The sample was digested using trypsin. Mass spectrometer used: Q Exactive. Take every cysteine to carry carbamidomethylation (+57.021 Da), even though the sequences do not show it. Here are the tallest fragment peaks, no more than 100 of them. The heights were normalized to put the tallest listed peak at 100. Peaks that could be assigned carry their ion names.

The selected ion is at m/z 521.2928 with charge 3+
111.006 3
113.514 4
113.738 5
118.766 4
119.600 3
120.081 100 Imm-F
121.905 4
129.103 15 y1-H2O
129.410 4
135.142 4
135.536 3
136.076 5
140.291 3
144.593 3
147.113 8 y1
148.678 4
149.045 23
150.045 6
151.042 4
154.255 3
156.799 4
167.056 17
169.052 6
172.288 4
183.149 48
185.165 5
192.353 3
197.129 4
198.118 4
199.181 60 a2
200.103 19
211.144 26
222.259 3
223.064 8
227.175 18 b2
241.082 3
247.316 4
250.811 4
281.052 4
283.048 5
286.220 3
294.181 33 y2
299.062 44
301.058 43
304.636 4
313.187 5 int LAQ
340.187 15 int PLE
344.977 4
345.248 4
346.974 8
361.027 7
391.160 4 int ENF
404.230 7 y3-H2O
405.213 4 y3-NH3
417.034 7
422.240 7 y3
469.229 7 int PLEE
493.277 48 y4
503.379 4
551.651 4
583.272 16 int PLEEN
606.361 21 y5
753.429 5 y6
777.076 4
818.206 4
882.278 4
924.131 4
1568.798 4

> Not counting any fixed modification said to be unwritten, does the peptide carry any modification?
No reportable modification.

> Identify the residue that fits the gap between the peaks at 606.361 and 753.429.
For a gap of 147.068, the match is phenylalanine (F), with residue mass 147.068.

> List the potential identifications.
ILPLEENFLAQFK
Confidence: 99%

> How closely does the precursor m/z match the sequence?
Theoretical m/z 521.2923; mass error +0.9 ppm.